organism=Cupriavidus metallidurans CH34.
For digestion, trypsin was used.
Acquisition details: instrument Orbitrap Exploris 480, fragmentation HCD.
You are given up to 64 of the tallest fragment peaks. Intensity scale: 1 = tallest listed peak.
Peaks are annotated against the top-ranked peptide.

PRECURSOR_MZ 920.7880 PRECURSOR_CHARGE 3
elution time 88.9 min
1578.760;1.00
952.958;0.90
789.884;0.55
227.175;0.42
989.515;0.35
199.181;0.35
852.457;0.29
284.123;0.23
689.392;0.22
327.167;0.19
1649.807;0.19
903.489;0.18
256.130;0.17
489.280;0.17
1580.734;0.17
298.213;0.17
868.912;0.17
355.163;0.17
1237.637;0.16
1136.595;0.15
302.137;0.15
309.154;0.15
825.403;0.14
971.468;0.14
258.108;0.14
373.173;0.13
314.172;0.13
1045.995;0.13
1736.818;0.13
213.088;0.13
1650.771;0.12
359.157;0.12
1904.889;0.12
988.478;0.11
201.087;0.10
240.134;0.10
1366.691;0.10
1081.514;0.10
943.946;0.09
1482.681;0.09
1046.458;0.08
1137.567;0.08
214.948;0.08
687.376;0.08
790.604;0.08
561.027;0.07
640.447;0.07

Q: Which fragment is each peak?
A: y(5) 489.280 | y(7) +TV 689.392 | y(8) +Y 852.457 | y(9) +H 989.515 | y(10) +F 1136.595 | y(11) +T 1237.637 | y(12) +E 1366.691 | y(14) +PD 1578.760 | y(14) 2+ 789.884 | y(15) +A 1649.807 | y(15) 2+ 825.403 | y(16) +S 1736.818 | y(16) 2+ 868.912 | y(18) +PA 1904.889 | y(18) 2+ 952.958 | y(19) 2+ +A 988.478 | y(20) 2+ +D 1045.995 | y(21) 2+ +A 1081.514 | b(2) +IL 227.175 | b(3) +A 298.213 | y(18)-H2O 2+ 943.946 | a(2) 199.181 | int(AE) 201.087 | int(PD) 213.088 | int(APA) 240.134 | int(PAS) 256.130 | int(AAD) 258.108 | int(DAP) 284.123 | int(AET) 302.137 | int(LAE) 314.172 | int(APAS) 327.167 | int(ADAP) 355.163 | int(TAAD) 359.157 | int(AETA) 373.173

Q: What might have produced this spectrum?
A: ILAETAADAPASAPDETFHYTVAGSVR
Estimated probability: 99%

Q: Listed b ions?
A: b2 and b3.

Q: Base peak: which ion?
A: m/z 1578.760 is identified as y(14), representing the last 14 residues (PDETFHYTVAGSVR), charge 1+.

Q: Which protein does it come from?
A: Large ribosomal RNA subunit accumulation protein YceD (Rmet_2433, Q1LKL6), residues 43 to 69.